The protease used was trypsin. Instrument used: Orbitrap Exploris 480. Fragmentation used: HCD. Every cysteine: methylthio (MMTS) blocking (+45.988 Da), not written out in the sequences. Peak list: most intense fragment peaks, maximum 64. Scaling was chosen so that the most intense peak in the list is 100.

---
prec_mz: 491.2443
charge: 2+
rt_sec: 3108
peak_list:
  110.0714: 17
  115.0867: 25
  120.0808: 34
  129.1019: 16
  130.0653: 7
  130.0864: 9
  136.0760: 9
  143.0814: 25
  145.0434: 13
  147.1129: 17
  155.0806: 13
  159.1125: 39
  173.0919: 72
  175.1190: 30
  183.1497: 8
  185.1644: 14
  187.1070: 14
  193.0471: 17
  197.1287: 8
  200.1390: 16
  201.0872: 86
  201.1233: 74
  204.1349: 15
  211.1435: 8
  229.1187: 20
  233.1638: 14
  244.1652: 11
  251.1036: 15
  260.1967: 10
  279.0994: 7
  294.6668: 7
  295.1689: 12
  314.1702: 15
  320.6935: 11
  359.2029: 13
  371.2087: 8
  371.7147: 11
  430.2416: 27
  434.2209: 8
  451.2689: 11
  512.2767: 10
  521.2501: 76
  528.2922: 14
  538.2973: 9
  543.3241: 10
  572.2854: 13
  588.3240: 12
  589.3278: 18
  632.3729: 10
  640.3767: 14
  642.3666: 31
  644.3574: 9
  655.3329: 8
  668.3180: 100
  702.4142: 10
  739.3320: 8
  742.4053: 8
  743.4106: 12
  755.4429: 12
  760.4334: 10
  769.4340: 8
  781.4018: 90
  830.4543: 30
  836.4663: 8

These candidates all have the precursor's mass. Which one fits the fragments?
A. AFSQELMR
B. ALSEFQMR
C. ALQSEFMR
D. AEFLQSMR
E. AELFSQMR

Option E.

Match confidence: 99%
Fragment assignments: 120.08 = imm(F), 173.09 = a2, 175.12 = y1, 201.09 = b2, 314.17 = b3, 434.22 = y3, 521.25 = y4, 668.32 = y5, 781.40 = y6